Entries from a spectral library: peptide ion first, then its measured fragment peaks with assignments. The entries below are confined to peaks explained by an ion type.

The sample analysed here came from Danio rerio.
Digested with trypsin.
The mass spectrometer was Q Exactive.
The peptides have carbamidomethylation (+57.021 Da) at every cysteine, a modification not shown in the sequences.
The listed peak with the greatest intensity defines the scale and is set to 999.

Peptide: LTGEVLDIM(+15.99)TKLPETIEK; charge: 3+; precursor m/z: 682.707
mz=147.113 int=370 <y1>
mz=159.076 int=215 <internal TG>
mz=187.070 int=275 <internal GE>
mz=187.144 int=999 <a2>
mz=197.127 int=275 <b2-H2O>
mz=201.123 int=258 <internal EV-CO>
mz=215.138 int=707 <b2>
mz=229.118 int=204 <internal EV>
mz=254.149 int=260 <b3-H2O>
mz=258.144 int=398 <y2-H2O>
mz=276.154 int=315 <y2>
mz=286.139 int=349 <internal GEV>
mz=288.118 int=395 <internal TGE>
mz=490.283 int=192 <y4>
mz=659.866 int=251 <y11++>
mz=716.380 int=934 <y6>
mz=741.923 int=200 <y13-CH4SO++>
mz=773.920 int=375 <y13++>
mz=829.462 int=404 <y7>
mz=916.487 int=279 <y16++>
mz=1058.604 int=324 <y9>
mz=1205.642 int=238 <y10>
Estimated confidence: 0.99

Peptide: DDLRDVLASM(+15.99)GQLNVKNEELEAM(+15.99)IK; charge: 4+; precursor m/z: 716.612
mz=201.123 int=432 <internal DL-CO>
mz=228.134 int=141 <internal LN>
mz=229.118 int=299 <internal DL>
mz=242.149 int=145 <internal QL>
mz=260.196 int=188 <y2>
mz=478.267 int=218 <y4>
mz=607.312 int=201 <y5>
mz=615.268 int=206 <b5>
mz=656.400 int=137 <y6-CH4SO>
mz=686.350 int=200 <a6>
mz=714.340 int=619 <b6>
mz=720.392 int=241 <y6>
mz=773.910 int=189 <y13++>
mz=809.419 int=138 <b7-H2O>
mz=827.428 int=999 <b7>
mz=834.447 int=144 <y15-CH4SO++>
mz=849.438 int=145 <y7>
mz=857.942 int=141 <y15-NH3++>
mz=866.450 int=255 <y15++>
mz=898.459 int=591 <b8>
mz=967.482 int=188 <b9-H2O>
mz=983.484 int=189 <y17++>
mz=985.490 int=195 <b9>
mz=1092.532 int=218 <y9>
Estimated confidence: 0.99